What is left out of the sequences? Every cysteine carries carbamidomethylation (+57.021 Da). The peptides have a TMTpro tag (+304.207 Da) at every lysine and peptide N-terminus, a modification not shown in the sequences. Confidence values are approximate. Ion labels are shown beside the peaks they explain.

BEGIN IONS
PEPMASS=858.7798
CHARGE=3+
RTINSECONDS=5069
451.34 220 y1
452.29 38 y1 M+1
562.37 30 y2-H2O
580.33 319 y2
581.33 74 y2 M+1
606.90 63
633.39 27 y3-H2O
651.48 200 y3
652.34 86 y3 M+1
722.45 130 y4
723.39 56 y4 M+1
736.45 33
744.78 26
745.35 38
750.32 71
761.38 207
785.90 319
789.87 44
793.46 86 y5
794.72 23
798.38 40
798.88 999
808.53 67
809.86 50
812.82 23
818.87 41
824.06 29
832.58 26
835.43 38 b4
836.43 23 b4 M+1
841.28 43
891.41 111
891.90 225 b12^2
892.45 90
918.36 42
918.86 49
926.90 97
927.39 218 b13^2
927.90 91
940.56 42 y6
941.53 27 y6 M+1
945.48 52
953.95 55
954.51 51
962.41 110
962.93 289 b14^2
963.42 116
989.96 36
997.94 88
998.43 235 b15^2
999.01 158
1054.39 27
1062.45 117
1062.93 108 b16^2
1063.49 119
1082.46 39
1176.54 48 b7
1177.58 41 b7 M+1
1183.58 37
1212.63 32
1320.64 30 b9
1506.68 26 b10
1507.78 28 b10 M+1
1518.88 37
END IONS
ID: DTWQNLNGSWQFAAAEK, probability 0.99
PTMs: only the fixed ones
Chemical formula: C104[13C]14H174N26[15N]4O34
Theoretical neutral mass: 2573.3160 Da
Explained intensity: 42%
Backbone bonds with an ion: 10 of 16
Protein match: Beta-galactosidase (KY5_7374, A0A291QLF4)
Organism: Streptomyces formicae
Stretches of unproven order: D1-Q4, N5-N7, G8-S9

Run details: Sample organism: Streptomyces formicae. Experimental condition: material: whole-cell biomass; medium: SFM agar; time: 5 days growth. Enzyme: trypsin. Run on Orbitrap Eclipse, fragmented with CID. Low-resolution MS/MS; allow 0.5 m/z on fragment masses.